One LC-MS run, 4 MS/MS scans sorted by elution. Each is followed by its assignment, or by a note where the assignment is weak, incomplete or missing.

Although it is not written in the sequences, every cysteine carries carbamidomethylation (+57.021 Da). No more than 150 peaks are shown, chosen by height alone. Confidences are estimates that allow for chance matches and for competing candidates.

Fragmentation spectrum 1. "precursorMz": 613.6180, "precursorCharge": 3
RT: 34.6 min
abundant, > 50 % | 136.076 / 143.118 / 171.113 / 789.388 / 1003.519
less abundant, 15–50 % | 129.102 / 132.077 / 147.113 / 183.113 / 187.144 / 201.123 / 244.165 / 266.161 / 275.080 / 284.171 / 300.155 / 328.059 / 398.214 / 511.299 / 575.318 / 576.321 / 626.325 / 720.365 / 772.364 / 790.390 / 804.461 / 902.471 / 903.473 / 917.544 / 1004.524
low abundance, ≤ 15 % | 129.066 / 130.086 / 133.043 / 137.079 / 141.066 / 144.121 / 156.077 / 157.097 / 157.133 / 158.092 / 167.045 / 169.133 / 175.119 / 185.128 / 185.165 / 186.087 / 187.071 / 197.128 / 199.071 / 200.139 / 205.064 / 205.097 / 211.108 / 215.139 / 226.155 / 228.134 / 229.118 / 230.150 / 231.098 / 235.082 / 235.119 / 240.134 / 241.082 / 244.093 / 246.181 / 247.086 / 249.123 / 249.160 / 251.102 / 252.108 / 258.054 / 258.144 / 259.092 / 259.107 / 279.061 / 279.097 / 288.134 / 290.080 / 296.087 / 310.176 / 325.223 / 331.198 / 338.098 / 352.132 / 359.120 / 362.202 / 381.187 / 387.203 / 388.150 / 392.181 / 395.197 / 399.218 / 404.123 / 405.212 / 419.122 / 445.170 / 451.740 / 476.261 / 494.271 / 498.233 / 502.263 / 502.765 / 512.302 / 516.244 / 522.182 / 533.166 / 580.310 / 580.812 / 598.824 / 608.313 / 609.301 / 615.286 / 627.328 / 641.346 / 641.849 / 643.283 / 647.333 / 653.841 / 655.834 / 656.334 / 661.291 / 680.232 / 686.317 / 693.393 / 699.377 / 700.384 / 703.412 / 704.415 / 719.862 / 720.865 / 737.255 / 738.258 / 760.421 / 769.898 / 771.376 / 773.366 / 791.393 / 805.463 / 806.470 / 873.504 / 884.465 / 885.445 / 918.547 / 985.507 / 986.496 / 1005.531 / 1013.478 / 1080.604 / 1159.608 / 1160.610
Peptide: NCEEFGVTLYDLNHK [99%]
Modifications: only the fixed ones
Formula: C80H119N21O27S
Neutral mass: 1837.832 Da
Assignments: 147.11 (y1), 284.17 (y2), 398.21 (y3), 511.30 (y4), 626.33 (y5), 789.39 (y6), 395.20 (y6++), 902.47 (y7), 451.74 (y7++), 1003.52 (y8), 502.26 (y8++), 1159.61 (y10), 580.31 (y10++), 653.84 (y11++), 275.08 (b2), 404.12 (b3), 533.17 (b4), 680.23 (b5), 737.26 (b6), 129.10 (y1-H2O), 130.09 (y1-NH3), 266.16 (y2-H2O), 381.19 (y3-NH3), 494.27 (y4-NH3), 608.31 (y5-H2O), 609.30 (y5-NH3), 771.38 (y6-H2O), 772.36 (y6-NH3), 884.47 (y7-H2O), 885.45 (y7-NH3), 985.51 (y8-H2O), 986.50 (y8-NH3), 258.05 (b2-NH3), 247.09 (a2), 240.13 (int GVT-H2O), 258.14 (int GVT), 392.18 (int LYD), 405.21 (int FGVT), 419.12 (int CEE), 133.04 (immonium C(cam)), 136.08 (immonium Y), 137.08 (immonium Y isotope), 399.22 (y3 isotope), 502.77 (y8++ isotope), 512.30 (y4 isotope), 580.81 (y10++ isotope), 627.33 (y5 isotope), 738.26 (b6 isotope), 773.37 (y6-NH3 isotope), 790.39 (y6 isotope), 791.39 (y6 2nd isotope), 903.47 (y7 isotope), 1004.52 (y8 isotope), 1005.53 (y8 2nd isotope), 1160.61 (y10 isotope)
Probable second peptide in the scan: GLEVGADDYITKPFSPK [z=3] - 171.11 (b2), 244.17 (y2), 300.16 (b3), 331.20 (y3), 575.32 (y5), 703.41 (y6), 804.46 (y7), 917.54 (y8), 1080.60 (y9)

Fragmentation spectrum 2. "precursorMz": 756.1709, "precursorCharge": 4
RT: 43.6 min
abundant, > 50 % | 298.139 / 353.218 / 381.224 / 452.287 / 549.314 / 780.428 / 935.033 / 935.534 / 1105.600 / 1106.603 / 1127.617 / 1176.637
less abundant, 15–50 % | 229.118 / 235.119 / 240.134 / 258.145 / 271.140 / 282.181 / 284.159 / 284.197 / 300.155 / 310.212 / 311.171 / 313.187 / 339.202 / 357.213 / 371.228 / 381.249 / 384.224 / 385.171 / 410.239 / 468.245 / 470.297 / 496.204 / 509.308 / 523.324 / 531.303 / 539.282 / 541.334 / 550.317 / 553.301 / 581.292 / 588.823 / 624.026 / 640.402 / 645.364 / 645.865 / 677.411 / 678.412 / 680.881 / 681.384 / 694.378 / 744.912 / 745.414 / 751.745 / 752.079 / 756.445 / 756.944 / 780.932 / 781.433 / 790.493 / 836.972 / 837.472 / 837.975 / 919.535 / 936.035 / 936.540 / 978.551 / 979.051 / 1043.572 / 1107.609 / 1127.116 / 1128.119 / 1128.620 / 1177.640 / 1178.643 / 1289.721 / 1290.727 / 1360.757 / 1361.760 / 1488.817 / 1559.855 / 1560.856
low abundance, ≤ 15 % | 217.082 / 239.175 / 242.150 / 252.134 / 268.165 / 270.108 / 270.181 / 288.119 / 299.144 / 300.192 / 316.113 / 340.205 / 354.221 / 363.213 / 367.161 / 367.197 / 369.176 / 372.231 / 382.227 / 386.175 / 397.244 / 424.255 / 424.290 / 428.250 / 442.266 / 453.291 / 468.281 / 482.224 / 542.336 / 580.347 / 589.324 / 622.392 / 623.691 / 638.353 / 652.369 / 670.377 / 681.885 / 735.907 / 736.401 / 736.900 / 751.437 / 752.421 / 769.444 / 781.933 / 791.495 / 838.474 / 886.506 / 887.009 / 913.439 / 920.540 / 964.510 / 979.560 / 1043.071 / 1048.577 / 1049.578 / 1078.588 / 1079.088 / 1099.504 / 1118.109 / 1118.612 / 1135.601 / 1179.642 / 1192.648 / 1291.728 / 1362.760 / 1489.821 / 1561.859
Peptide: AVLSVAVEPAESPVIAQALAGEEIKPAPHK [99%]
Modifications: none
Formula: C136H225N35O42
Neutral mass: 3020.654 Da
Assignments: 381.22 (y3), 549.31 (y5), 677.41 (y6), 790.49 (y7), 919.54 (y8), 1048.58 (y9), 1105.60 (y10), 553.30 (y10++), 1176.64 (y11), 588.82 (y11++), 1289.72 (y12), 645.36 (y12++), 1360.76 (y13), 680.88 (y13++), 1488.82 (y14), 744.91 (y14++), 1559.86 (y15), 780.43 (y15++), 836.97 (y16++), 886.51 (y17++), 935.03 (y18++), 623.69 (y18+++), 978.55 (y19++), 1043.07 (y20++), 1078.59 (y21++), 1127.12 (y22++), 751.75 (y22+++), 284.20 (b3), 371.23 (b4), 470.30 (b5), 541.33 (b6), 640.40 (b7), 769.44 (b8), 363.21 (y3-H2O), 735.91 (y14-H2O++), 736.40 (y14-NH3++), 1118.11 (y22-H2O++), 353.22 (b4-H2O), 452.29 (b5-H2O), 523.32 (b6-H2O), 622.39 (b7-H2O), 751.44 (b8-H2O), 1135.60 (b12-H2O), 217.08 (int ES), 229.12 (int VE), 235.12 (int PH), 240.13 (int SVA-H2O), 242.15 (int LAG), 258.15 (int SVA), 270.11 (int AES-H2O), 270.18 (int VAV), 271.14 (int AQA), 282.18 (int VLS-H2O), 284.16 (int SPV), 288.12 (int AES), 298.14 (int EPA), 300.16 (int AVE), 300.19 (int VLS), 310.21 (int PVI), 313.19 (int IAQ), 316.11 (int GEE), 357.21 (int SVAV), 381.25 (int PVIA), 384.22 (int IAQA), 385.17 (int PAES), 397.24 (int SPVI), 468.28 (int EIKP), 482.22 (int PAESP), 509.31 (int PVIAQ), 580.35 (int PVIAQA), 581.29 (int PAESPV), 299.14 (int EPA isotope), 354.22 (b4-H2O isotope), 372.23 (b4 isotope), 382.23 (y3 isotope), 386.18 (int PAES isotope), 453.29 (b5-H2O isotope), 542.34 (b6 isotope), 550.32 (y5 isotope), 589.32 (y11++ isotope), 624.03 (y18+++ isotope), 645.87 (y12++ isotope), 678.41 (y6 isotope), 681.38 (y13++ isotope), 681.89 (y13++ 2nd isotope), 736.90 (y14-NH3++ isotope), 745.41 (y14++ isotope), 752.08 (y22+++ isotope), 780.93 (y15++ isotope), 781.43 (y15++ 2nd isotope), 781.93 (y15++ 3rd isotope), 791.50 (y7 isotope), 837.47 (y16++ isotope), 837.98 (y16++ 2nd isotope), 838.47 (y16++ 3rd isotope), 887.01 (y17++ isotope), 920.54 (y8 isotope), 935.53 (y18++ isotope), 936.04 (y18++ 2nd isotope), 936.54 (y18++ 3rd isotope), 979.05 (y19++ isotope), 979.56 (y19++ 2nd isotope), 1043.57 (y20++ isotope), 1049.58 (y9 isotope), 1079.09 (y21++ isotope), 1106.60 (y10 isotope), 1107.61 (y10 2nd isotope), 1118.61 (y22-H2O++ isotope), 1127.62 (y22++ isotope), 1128.12 (y22++ 2nd isotope), 1128.62 (y22++ 3rd isotope), 1177.64 (y11 isotope), 1178.64 (y11 2nd isotope), 1179.64 (y11 3rd isotope), 1290.73 (y12 isotope), 1291.73 (y12 2nd isotope), 1361.76 (y13 isotope), 1362.76 (y13 2nd isotope), 1489.82 (y14 isotope), 1560.86 (y15 isotope), 1561.86 (y15 2nd isotope)

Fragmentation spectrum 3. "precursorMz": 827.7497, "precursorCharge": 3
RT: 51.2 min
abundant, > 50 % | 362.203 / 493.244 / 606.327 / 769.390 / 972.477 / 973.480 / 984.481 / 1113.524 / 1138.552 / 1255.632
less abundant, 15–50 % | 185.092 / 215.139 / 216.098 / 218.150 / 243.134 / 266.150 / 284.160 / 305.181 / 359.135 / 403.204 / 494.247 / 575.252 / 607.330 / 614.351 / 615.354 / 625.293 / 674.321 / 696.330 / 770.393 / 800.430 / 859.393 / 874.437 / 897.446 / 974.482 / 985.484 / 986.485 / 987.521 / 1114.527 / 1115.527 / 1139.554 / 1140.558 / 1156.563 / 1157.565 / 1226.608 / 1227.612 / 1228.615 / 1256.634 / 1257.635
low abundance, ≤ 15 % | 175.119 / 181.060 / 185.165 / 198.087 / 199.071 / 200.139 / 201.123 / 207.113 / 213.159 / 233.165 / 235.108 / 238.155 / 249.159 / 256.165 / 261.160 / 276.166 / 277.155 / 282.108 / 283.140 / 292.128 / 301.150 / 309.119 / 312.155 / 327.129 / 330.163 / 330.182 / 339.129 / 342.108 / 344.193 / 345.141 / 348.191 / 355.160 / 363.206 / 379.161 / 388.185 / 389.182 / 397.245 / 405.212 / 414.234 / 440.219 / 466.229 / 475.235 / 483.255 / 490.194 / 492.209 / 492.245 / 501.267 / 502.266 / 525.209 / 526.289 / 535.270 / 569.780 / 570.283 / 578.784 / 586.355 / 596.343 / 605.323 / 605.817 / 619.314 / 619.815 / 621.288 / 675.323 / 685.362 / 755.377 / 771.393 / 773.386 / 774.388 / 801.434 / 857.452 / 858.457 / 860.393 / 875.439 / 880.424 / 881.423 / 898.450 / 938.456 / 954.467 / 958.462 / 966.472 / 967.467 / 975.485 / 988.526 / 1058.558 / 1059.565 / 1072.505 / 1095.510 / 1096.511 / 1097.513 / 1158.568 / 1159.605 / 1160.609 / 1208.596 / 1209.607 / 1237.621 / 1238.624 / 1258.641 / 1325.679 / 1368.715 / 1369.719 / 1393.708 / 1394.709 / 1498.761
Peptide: KGDLSIWGDPSVLESQYLMGSAK [99%]
Modifications: none
Formula: C110H173N27O36S
Neutral mass: 2480.227 Da
Assignments: 218.15 (y2), 305.18 (y3), 362.20 (y4), 493.24 (y5), 606.33 (y6), 769.39 (y7), 897.45 (y8), 984.48 (y9), 1113.52 (y10), 1226.61 (y11), 1325.68 (y12), 755.38 (y14++), 301.15 (b3), 414.23 (b4), 501.27 (b5), 614.35 (b6), 800.43 (b7), 857.45 (b8), 972.48 (b9), 535.27 (b10++), 1156.56 (b11), 578.78 (b11++), 1255.63 (b12), 1368.72 (b13), 938.46 (b17++), 200.14 (y2-H2O), 201.12 (y2-NH3), 344.19 (y4-H2O), 475.24 (y5-H2O), 880.42 (y8-NH3), 440.22 (y8-H2O++), 966.47 (y9-H2O), 1095.51 (y10-H2O), 1208.60 (y11-H2O), 283.14 (b3-H2O), 483.26 (b5-H2O), 596.34 (b6-H2O), 954.47 (b9-H2O), 1138.55 (b11-H2O), 569.78 (b11-H2O++), 1237.62 (b12-H2O), 619.31 (b12-H2O++), 586.36 (a6), 185.09 (int PS), 185.17 (int VL-CO), 198.09 (int SQ-H2O), 213.16 (int VL), 215.14 (int LE-CO), 216.10 (int SQ), 243.13 (int LE), 249.16 (int YL-CO), 266.15 (int PSV-H2O), 277.16 (int YL), 284.16 (int PSV), 292.13 (int QY), 327.13 (int ESQ-H2O), 345.14 (int ESQ), 359.14 (int WGD), 379.16 (int SQY), 389.18 (int LMGS), 397.25 (int PSVL), 405.21 (int QYL), 492.25 (int SQYL), 526.29 (int PSVLE), 363.21 (y4 isotope), 494.25 (y5 isotope), 570.28 (b11-H2O++ isotope), 607.33 (y6 isotope), 615.35 (b6 isotope), 619.82 (b12-H2O++ isotope), 770.39 (y7 isotope), 771.39 (y7 2nd isotope), 801.43 (b7 isotope), 858.46 (b8 isotope), 881.42 (y8-NH3 isotope), 898.45 (y8 isotope), 967.47 (y9-H2O isotope), 973.48 (b9 isotope), 974.48 (b9 2nd isotope), 975.49 (b9 3rd isotope), 985.48 (y9 isotope), 986.49 (y9 2nd isotope), 1096.51 (y10-H2O isotope), 1097.51 (y10-H2O 2nd isotope), 1114.53 (y10 isotope), 1115.53 (y10 2nd isotope), 1139.55 (b11-H2O isotope), 1140.56 (b11-H2O 2nd isotope), 1157.57 (b11 isotope), 1158.57 (b11 2nd isotope), 1209.61 (y11-H2O isotope), 1227.61 (y11 isotope), 1228.62 (y11 2nd isotope), 1238.62 (b12-H2O isotope), 1256.63 (b12 isotope), 1257.64 (b12 2nd isotope), 1258.64 (b12 3rd isotope), 1369.72 (b13 isotope)

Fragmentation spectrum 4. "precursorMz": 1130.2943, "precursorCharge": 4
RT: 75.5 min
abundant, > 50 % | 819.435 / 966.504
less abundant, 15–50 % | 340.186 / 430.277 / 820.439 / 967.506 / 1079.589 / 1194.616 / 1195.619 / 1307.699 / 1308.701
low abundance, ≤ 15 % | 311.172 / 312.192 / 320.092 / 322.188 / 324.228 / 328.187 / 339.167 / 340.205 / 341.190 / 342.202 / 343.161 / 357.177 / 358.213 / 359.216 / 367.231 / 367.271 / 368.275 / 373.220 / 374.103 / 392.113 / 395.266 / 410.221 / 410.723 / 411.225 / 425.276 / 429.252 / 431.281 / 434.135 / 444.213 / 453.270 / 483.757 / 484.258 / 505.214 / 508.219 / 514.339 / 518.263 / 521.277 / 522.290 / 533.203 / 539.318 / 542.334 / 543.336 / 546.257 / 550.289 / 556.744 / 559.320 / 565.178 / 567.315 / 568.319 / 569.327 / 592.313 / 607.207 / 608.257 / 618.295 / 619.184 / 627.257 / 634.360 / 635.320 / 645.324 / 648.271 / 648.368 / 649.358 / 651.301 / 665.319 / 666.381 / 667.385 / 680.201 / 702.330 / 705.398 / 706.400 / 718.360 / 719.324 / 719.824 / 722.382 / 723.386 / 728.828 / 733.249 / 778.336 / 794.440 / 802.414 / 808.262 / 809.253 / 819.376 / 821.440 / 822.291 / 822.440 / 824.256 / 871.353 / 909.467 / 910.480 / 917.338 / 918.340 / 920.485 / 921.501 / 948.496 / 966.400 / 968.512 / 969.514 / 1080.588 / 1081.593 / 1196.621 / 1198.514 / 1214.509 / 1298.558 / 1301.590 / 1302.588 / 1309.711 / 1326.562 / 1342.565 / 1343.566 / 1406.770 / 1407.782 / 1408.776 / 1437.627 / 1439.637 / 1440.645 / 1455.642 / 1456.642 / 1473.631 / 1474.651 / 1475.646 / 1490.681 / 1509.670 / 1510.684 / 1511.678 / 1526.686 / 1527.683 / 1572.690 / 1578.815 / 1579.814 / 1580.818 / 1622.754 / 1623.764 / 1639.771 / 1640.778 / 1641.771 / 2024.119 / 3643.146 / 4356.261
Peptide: IAPIFYNTM(ox)EDSGALPIELNVQDMNM(ox)GDVIDIFPYEGVVR [50%]; or IAPIFYNTM(ox)EDSGALPIELNVQDM(ox)NMGDVIDIFPYEGVVR [40%]
Same sequence; the site is what is uncertain.
Neutral mass: 4517.148 Da
Assignments under the best match: 430.28 (y4), 559.32 (y5), 722.38 (y6), 410.22 (y7++), 966.50 (y8), 483.76 (y8++), 1079.59 (y9), 1194.62 (y10), 1307.70 (y11), 1406.77 (y12), 1578.82 (y14), 395.27 (b4), 542.33 (b5), 705.40 (b6), 819.44 (b7), 920.49 (b8), 1455.64 (b13), 1526.69 (b14), 1639.77 (b15), 948.50 (y8-H2O), 802.41 (b7-NH3), 1437.63 (b13-H2O), 1509.67 (b14-NH3), 1622.75 (b15-NH3), 367.27 (a4), 514.34 (a5), 320.09 (int M(ox)GD), 324.23 (int LPI), 328.19 (int DVI), 339.17 (int ELN-H2O), 340.19 (int PIE), 342.20 (int IDI), 343.16 (int VQD), 357.18 (int ELN), 358.21 (int PIF), 374.10 (int M(ox)ED-H2O), 392.11 (int M(ox)ED), 429.25 (int APIF), 434.14 (int NM(ox)GD), 453.27 (int LPIE), 521.28 (int PIFY), 546.26 (int PYEGV), 567.32 (int PIELN), 635.32 (int PIFYN), 645.32 (int PYEGVV), 666.38 (int PIELNV), 341.19 (int PIE isotope), 359.22 (int PIF isotope), 368.28 (a4 isotope), 410.72 (y7++ isotope), 431.28 (y4 isotope), 484.26 (y8++ isotope), 543.34 (b5 isotope), 568.32 (int PIELN isotope), 569.33 (int PIELN 2nd isotope), 667.39 (int PIELNV isotope), 706.40 (b6 isotope), 723.39 (y6 isotope), 820.44 (b7 isotope), 821.44 (b7 2nd isotope), 822.44 (b7 3rd isotope), 967.51 (y8 isotope), 968.51 (y8 2nd isotope), 969.51 (y8 3rd isotope), 1080.59 (y9 isotope), 1081.59 (y9 2nd isotope), 1195.62 (y10 isotope), 1196.62 (y10 2nd isotope), 1308.70 (y11 isotope), 1309.71 (y11 2nd isotope), 1407.78 (y12 isotope), 1408.78 (y12 2nd isotope), 1456.64 (b13 isotope), 1527.68 (b14 isotope), 1579.81 (y14 isotope), 1580.82 (y14 2nd isotope), 1623.76 (b15-NH3 isotope), 1640.78 (b15 isotope), 1641.77 (b15 2nd isotope)

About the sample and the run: This one is from Aliivibrio salmonicida LFI1238. Sample details: strain: LFI1238; medium: minimal medium with 1% beta-chitin as sole carbon source; time: mid-exponential phase. Proteolysis: trypsin. Fragmentation was carried out by HCD, with Q Exactive as the instrument.